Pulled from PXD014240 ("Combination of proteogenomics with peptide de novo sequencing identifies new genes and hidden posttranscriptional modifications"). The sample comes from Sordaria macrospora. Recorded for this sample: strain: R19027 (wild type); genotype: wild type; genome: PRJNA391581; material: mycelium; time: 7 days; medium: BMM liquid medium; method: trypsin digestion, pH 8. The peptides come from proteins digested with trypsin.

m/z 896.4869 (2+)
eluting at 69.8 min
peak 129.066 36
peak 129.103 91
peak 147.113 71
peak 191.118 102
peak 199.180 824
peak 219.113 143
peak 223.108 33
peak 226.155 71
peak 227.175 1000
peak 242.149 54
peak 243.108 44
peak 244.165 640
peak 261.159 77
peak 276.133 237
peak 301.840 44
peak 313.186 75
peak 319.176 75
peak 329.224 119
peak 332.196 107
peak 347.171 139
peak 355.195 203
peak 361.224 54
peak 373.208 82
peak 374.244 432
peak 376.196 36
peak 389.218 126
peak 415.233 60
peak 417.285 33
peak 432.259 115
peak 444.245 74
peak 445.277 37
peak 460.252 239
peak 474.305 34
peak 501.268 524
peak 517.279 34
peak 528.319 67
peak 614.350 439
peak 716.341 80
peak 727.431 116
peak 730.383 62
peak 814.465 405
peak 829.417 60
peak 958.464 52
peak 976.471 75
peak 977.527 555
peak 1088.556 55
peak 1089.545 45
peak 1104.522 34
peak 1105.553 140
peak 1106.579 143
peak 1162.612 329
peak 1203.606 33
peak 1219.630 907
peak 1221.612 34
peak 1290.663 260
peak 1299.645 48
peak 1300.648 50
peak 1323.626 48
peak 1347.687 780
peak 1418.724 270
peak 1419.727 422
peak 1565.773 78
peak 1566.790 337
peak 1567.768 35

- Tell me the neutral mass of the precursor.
  First m/z − 1.00728, then × 2: 1790.959 Da.

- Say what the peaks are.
  147.113 = y1 | 244.165 = y2 | 373.208 = y3 | 444.245 = y4 | 501.268 = y5 | 614.350 = y6 | 727.431 = y7 | 814.465 = y8 | 977.527 = y9 | 1162.612 = y11 | 1219.630 = y12 | 1290.663 = y13 | 1347.687 = y14 | 1418.724 = y15 | 227.175 = b2 | 374.244 = b3 | 445.277 = b4 | 129.103 = y1-H2O | 226.155 = y2-H2O | 355.195 = y3-H2O | 1088.556 = y10-NH3 | 199.180 = a2 | 417.285 = a4 | 129.066 = int AG | 191.118 = int FA-CO | 219.113 = int FA | 242.149 = int LGA | 243.108 = int GGQ | 261.159 = int IF | 276.133 = int FAG | 332.196 = int IFA | 347.171 = int FAGA | 389.218 = int IFAG | 1419.727 = y15+i

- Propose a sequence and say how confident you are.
  IIFAGAGGQYSILGAEPK
How sure: firm, 99%

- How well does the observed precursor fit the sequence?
  We calculate m/z 896.4856, so the error is +1.4 ppm.

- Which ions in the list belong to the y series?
  y1, y2, y3, y4, y5, y6, y7, y8, y9, y11, y12, y13, y14 and y15.

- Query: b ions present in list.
  b2, b3 and b4.